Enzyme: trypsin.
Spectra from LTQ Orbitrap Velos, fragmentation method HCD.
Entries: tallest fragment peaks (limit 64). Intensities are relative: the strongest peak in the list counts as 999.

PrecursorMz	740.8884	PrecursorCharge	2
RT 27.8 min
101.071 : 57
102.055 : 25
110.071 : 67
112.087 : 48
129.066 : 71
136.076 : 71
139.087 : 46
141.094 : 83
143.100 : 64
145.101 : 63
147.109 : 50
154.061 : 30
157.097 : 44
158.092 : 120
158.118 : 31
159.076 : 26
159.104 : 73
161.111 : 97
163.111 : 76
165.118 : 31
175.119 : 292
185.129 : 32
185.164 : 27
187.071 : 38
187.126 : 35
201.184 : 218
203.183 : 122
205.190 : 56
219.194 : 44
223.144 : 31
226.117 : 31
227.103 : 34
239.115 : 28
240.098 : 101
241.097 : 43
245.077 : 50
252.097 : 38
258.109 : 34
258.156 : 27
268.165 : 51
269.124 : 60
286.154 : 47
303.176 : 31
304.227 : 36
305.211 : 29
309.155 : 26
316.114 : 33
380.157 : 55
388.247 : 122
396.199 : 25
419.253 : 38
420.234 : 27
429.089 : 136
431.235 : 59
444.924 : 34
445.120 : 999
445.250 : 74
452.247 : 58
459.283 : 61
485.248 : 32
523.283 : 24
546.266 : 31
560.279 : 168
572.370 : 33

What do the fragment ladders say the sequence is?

Converting the precursor at m/z 740.8884 (2+) to neutral mass gives 1479.762 Da.

From the C-terminus, the y series, with water plus one proton (19.018) as its origin:
y1 175.119: +156.101 = R
y2 303.176: +128.057 = Q
y3 431.235: +128.059 = Q
y4 560.279: +129.044 = E
Final y -> MH+: 920.49 = unidentified residues

Starting from a proton (1.007), the b series reads from the N-terminus:
b1 452.247: +451.240 = M(+15.99) with the terminal +304.21
b2 523.283: +71.036 = A

From b 523.283, y 560.279 and the neutral mass: 398.21 = unidentified residues

Combined: [+304.2054]-M[+15.9949]A<gap 398.21>EQQR. These steps give only the mass of each gap.

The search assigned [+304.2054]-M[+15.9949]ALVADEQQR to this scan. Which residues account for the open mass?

- LVAD: calculated 398.217, observed 398.21
Total: 1479.766 Da calculated, 1479.762 Da from the precursor.

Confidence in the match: very strong, 99%
Matched peaks: 101.071 = Imm-Q, 102.055 = Imm-E, 112.087 = Imm-R-NH3, 158.092 = y1-NH3, 175.119 = y1, 286.154 = y2-NH3, 303.176 = y2, 305.211 = whole tag, 431.235 = y3, 452.247 = b1, 459.283 = b2-CH4SO, 523.283 = b2, 560.279 = y4, 572.370 = b3-CH4SO